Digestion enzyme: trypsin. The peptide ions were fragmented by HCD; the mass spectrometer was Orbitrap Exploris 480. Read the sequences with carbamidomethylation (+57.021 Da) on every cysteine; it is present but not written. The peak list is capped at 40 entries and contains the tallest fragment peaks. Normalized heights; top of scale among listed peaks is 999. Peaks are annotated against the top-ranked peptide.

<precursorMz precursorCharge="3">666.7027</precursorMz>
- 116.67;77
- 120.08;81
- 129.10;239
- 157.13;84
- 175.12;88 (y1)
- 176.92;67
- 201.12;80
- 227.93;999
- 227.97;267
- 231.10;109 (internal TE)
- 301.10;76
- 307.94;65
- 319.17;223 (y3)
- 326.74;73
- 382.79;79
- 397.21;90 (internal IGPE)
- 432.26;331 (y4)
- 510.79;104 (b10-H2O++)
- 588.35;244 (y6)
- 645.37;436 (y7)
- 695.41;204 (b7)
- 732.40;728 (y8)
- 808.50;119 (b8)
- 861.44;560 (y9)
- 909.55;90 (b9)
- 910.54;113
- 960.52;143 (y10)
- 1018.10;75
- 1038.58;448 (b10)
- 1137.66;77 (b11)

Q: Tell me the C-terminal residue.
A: Arginine [R].

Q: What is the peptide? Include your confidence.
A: KIGPEGLLTEVESGGVLGSR
ID confidence: 99%